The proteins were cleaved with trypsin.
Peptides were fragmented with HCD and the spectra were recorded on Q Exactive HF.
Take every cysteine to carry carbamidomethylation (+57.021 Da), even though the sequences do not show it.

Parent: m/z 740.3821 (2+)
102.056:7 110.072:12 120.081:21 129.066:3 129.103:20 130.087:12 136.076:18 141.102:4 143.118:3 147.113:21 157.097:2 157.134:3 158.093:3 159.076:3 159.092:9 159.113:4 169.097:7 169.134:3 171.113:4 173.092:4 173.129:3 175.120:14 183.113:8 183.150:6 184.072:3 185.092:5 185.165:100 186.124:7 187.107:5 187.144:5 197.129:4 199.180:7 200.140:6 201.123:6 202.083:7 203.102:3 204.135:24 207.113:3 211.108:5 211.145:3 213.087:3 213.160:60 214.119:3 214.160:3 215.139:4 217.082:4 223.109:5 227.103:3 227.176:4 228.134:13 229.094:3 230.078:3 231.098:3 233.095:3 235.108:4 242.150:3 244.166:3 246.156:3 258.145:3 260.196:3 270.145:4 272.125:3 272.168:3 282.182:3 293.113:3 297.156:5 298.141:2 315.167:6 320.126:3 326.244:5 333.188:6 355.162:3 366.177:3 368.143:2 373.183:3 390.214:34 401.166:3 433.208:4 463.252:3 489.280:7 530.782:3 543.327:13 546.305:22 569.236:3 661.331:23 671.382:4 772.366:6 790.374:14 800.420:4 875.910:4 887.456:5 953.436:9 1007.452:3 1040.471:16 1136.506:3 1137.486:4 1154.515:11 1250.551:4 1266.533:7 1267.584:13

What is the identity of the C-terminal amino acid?
K = lysine.

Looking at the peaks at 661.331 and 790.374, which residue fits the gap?
The interval measures 129.043 and matches glutamate (E), residue mass 129.043.

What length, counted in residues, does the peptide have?
13 residues long.

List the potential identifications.
VILNSYEN(+0.98)GVWGK - 0.99

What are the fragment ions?
102.056: E immonium; 129.103: y1-H2O; 130.087: y1-NH3; 136.076: Y immonium; 147.113: y1; 157.097: internal GV; 159.092: W immonium; 184.072: internal NS-H2O; 185.165: a2; 186.124: y2-H2O; 187.107: y2-NH3; 199.180: internal IL-CO; 200.140: internal LN-CO; 202.083: internal NS; 204.135: y2; 213.160: b2; 227.176: internal IL; 228.134: internal LN; 272.125: internal N(+0.98)GV; 293.113: internal YE; 297.156: internal LNS-H2O; 315.167: internal LNS; 326.244: b3; 390.214: y3; 401.166: internal EN(+0.98)GV; 489.280: y4; 546.305: y5; 661.331: y6; 772.366: y7-H2O; 790.374: y7; 953.436: y8; 1040.471: y9; 1136.506: y10-H2O; 1137.486: y10-NH3; 1154.515: y10

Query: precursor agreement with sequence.
The m/z calculates to 740.3775, so the error is +6.1 ppm.